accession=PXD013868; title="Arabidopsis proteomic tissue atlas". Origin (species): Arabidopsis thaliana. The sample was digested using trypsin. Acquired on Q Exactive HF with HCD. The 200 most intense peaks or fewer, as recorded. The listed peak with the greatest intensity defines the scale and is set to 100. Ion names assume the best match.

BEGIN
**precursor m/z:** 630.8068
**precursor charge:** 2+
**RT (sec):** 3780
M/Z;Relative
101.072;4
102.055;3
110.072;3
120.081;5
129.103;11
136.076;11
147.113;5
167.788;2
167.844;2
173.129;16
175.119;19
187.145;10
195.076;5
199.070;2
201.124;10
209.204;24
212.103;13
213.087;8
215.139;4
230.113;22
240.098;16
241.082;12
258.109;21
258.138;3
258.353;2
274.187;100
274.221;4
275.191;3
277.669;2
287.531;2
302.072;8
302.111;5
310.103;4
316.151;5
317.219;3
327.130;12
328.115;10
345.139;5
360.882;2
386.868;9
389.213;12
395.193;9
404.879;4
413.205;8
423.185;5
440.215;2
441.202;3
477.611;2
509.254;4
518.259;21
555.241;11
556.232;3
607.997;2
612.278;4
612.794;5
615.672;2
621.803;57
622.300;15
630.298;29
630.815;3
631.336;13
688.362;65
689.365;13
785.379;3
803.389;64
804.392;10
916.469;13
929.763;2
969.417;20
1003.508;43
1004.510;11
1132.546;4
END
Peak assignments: 175.119 y1 | 274.187 y2 | 389.213 y3 | 518.259 y4 | 688.362 y6 | 803.389 y7 | 916.469 y8 | 1003.508 y9 | 1132.546 y10 | 258.109 b2 | 345.139 b3 | 785.379 y7-H2O | 240.098 b2-H2O | 241.082 b2-NH3 | 327.130 b3-H2O | 328.115 b3-NH3 | 440.215 b4-H2O | 441.202 b4-NH3 | 555.241 b5-H2O | 969.417 b9-H2O | 101.072 a1 | 230.113 a2 | 621.803 p-H2O++ | 173.129 SL-CO internal | 201.124 SL internal | 316.151 SLD internal | 102.055 imm(E) | 275.191 y2 isotope | 622.300 p-H2O++ isotope | 689.365 y6 isotope | 804.392 y7 isotope | 1004.510 y9 isotope
ID: QESLDGLEDVR, 99%
Bond coverage: 9 of 10 | Residues whose order the peaks leave open: G6-L7